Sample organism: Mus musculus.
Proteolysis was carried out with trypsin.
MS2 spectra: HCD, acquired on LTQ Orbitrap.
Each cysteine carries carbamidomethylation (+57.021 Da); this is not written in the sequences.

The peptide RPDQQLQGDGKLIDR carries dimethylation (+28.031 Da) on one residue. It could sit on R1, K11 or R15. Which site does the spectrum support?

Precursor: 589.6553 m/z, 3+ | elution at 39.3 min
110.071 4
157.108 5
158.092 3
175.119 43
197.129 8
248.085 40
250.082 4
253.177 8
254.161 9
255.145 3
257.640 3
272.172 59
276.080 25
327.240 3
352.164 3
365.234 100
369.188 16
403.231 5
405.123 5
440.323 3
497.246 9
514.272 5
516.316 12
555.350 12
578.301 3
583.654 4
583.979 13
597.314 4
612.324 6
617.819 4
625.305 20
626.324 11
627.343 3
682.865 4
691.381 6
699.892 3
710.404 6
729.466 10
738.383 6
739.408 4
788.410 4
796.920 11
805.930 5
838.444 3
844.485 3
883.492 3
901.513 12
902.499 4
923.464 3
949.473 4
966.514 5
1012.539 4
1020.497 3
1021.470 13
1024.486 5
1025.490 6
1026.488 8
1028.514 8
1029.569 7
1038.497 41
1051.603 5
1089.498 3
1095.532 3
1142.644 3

Ion evidence (y1 at 175.119, y4 at 516.316 and b11 2+ at 626.324) fits K11, not R15. Checked against y6 2+ at 365.234, b5 at 625.305 and b9 at 1038.497: K11 fits, no fit for R1. K11 carries the modification: RPDQQLQGDGK[Dimethyl]LIDR.

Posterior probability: 0.90
Ions assigned: {"y1 +R": 175.119, "y3 +ID": 403.231, "y4 +L": 516.316, "y6 +GK[Dimethyl]": 729.466, "y6 2+": 365.234, "y7 +D": 844.485, "y8 +G": 901.513, "y9 +Q": 1029.569, "y10 +L": 1142.644, "y12 2+ +QQ": 699.892, "y14 2+ +PD": 805.930, "b2 +RP": 254.161, "b3 +D": 369.188, "b4 +Q": 497.246, "b5 +Q": 625.305, "b6 +L": 738.383, "b8 +QG": 923.464, "b9 +D": 1038.497, "b10 +G": 1095.532, "b11 2+ +K[Dimethyl]": 626.324, "b12 2+ +L": 682.865, "b13 2+ +I": 739.408, "b14 2+ +D": 796.920, "y1-H2O": 157.108, "y1-NH3": 158.092, "y8-H2O": 883.492, "y9-NH3": 1012.539, "y11-NH3 2+": 627.343, "y12-NH3 2+": 691.381, "b3-NH3": 352.164, "b9-H2O": 1020.497, "b9-NH3": 1021.470, "b11-NH3 2+": 617.819, "b14-NH3 2+": 788.410, "a5": 597.314, "p-H2O 3+": 583.654, "p-NH3 3+": 583.979, "GK[Dimethyl]L internal": 327.240, "GK[Dimethyl]LI internal": 440.323}